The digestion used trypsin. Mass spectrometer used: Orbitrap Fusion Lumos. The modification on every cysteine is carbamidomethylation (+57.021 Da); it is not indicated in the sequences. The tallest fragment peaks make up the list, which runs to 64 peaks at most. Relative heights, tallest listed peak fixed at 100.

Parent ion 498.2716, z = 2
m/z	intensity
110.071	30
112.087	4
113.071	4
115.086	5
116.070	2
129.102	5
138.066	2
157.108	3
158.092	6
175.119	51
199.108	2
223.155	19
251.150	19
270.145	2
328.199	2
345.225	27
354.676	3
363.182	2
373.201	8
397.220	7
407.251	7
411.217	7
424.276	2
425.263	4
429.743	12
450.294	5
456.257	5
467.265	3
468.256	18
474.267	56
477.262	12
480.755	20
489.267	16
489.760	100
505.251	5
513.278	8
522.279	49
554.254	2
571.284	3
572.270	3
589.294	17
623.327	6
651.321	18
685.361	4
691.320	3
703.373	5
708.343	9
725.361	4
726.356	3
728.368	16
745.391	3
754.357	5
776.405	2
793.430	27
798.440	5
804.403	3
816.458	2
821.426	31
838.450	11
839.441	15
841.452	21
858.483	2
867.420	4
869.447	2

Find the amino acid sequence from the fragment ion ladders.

From precursor m/z 498.2716 and charge 2+, the neutral mass comes to 994.529 Da.

From the C-terminus, the y series, with water plus one proton (19.018) as its origin:
y1 175.119: +156.101 = R
y3 345.225: +170.106 = a gap, perhaps A + V, or G + L/I
y4 474.267: +129.042 = E
y5 589.294: +115.027 = D
y6 745.391: +156.097 = R
y7 858.483: +113.092 = L/I
Delta mass, final y ion to intact peptide (MH+): 137.05 = H

The b series is read from the N-terminus and starts from a proton (1.007):
b2 251.150: +250.143 = a gap, perhaps H + L/I
b3 407.251: +156.101 = R
b4 522.279: +115.028 = D
b5 651.321: +129.042 = E
b6 708.343: +57.022 = G
b7 821.426: +113.083 = L/I
From the final b ion to the whole peptide (MH+ minus water): 156.10 = R

Answer: the peptide is HLRDEGLR, with calculated mass 994.531 Da. Telling L from I takes more than these masses.

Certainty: very high
Fragment ions:
- 175.119: y1 +R
- 345.225: y3 +GL
- 474.267: y4 +E
- 589.294: y5 +D
- 745.391: y6 +R
- 373.201: y6++
- 858.483: y7 +L
- 429.743: y7++
- 251.150: b2 +HL
- 407.251: b3 +R
- 522.279: b4 +D
- 651.321: b5 +E
- 708.343: b6 +G
- 354.676: b6++
- 821.426: b7 +L
- 411.217: b7++
- 157.108: y1-H2O
- 158.092: y1-NH3
- 328.199: y3-NH3
- 456.257: y4-H2O
- 571.284: y5-H2O
- 572.270: y5-NH3
- 728.368: y6-NH3
- 841.452: y7-NH3
- 505.251: b4-NH3
- 691.320: b6-NH3
- 804.403: b7-NH3
- 223.155: a2
- 623.327: a5
- 793.430: a7
- 489.267: precursor-H2O++
- 489.760: precursor-NH3++
- 110.071: Imm-H
- 112.087: Imm-R-NH3